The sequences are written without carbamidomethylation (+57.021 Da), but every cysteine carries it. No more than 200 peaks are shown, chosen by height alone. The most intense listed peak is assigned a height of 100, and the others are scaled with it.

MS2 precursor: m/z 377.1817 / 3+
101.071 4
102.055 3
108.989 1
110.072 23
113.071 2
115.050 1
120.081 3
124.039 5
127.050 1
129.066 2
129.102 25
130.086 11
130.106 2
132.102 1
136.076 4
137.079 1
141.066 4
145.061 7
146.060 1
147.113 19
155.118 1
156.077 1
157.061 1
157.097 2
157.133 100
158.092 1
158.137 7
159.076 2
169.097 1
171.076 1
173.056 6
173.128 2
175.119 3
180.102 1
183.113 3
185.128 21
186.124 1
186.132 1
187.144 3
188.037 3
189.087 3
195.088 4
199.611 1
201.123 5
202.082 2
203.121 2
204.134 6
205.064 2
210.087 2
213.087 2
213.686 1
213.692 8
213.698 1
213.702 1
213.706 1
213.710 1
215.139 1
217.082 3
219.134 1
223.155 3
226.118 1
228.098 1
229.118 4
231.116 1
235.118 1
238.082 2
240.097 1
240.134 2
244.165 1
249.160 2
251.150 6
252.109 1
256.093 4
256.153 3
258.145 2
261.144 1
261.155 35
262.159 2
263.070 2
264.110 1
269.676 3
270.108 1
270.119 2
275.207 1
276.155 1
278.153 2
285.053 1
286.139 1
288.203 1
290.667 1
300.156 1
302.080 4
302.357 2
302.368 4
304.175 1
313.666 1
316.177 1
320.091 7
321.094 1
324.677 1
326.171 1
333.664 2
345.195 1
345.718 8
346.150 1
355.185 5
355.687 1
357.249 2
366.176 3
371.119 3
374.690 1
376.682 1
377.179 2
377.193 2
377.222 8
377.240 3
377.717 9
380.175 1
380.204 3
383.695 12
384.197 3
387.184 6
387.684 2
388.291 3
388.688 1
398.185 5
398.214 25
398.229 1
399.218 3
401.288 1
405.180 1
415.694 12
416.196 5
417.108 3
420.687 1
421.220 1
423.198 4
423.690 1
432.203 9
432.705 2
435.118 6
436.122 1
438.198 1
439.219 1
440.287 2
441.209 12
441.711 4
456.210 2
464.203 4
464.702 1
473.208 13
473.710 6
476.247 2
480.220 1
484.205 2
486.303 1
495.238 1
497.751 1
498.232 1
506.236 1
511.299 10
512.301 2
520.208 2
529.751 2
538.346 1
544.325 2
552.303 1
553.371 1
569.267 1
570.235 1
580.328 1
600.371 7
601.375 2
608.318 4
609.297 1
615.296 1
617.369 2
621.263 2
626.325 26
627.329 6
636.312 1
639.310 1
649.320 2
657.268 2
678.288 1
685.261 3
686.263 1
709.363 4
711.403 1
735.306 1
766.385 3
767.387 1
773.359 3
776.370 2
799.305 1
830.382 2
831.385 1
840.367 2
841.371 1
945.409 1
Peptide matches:
1) ALDGM[+15.9949]DIHGGK | firm, 99%
PTMs: oxidation on M5
Error: -0.1 ppm
Matched intensity: 68%
Backbone bonds with an ion: 10 of 10
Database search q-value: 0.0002
Order taken from the database: none
Interpreted peaks:
- imm(H), 110.072
- internal GG, 115.050
- y1-H2O, 129.102
- y1-NH3, 130.086
- y1-H2O isotope, 130.106
- internal DG-CO, 145.061
- y1, 147.113
- a2, 157.133
- a2 isotope, 158.137
- internal DG, 173.056
- b2, 185.128
- y2-H2O, 186.124
- b2 isotope, 186.132
- internal HG, 195.088
- y4 2+, 199.611
- internal LD-CO, 201.123
- y2, 204.134
- internal GM[+15.9949], 205.064
- internal IH-CO, 223.155
- internal LD, 229.118
- internal IH, 251.150
- internal HGG, 252.109
- y5 2+, 256.153
- y3, 261.155
- y3 isotope, 262.159
- internal M[+15.9949]D, 263.070
- internal LDG, 286.139
- b3, 300.156
- y6 2+, 313.666
- internal DGM[+15.9949], 320.091
- internal DGM[+15.9949] isotope, 321.094
- y7-CH4SO 2+, 355.185
- y7-CH4SO 2+ isotope, 355.687
- internal DIH, 366.176
- precursor 3+, 377.179
- y4-H2O, 380.204
- y8-CH4SO 2+, 383.695
- y8-CH4SO 2+ isotope, 384.197
- y7 2+, 387.184
- y7 2+ isotope, 387.684
- y4, 398.214
- y4 isotope, 399.218
- y8 2+, 415.694
- y8 2+ isotope, 416.196
- internal DIHG, 423.198
- internal DGM[+15.9949]D, 435.118
- internal DGM[+15.9949]D isotope, 436.122
- y9-CH4SO 2+, 441.209
- y9-CH4SO 2+ isotope, 441.711
- y9-H2O 2+, 464.203
- y9-H2O 2+ isotope, 464.702
- y9 2+, 473.208
- y9 2+ isotope, 473.710
- y10-CH4SO 2+, 497.751
- y5, 511.299
- y5 isotope, 512.301
- y10 2+, 529.751
- y6-H2O, 608.318
- y6-NH3, 609.297
- y6, 626.325
- y6 isotope, 627.329
- y7-CH4SO, 709.363
- y8-CH4SO, 766.385
- y8-CH4SO isotope, 767.387
- y7, 773.359
- y8, 830.382
- y8 isotope, 831.385
- y9, 945.409

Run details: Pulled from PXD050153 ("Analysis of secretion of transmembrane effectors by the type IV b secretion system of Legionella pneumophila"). The material is from Legionella pneumophila. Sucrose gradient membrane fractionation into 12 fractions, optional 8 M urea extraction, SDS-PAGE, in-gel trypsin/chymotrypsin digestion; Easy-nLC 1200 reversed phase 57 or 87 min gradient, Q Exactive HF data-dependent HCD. Protein digestion was performed with trypsin. For these spectra the fragmentation method was HCD.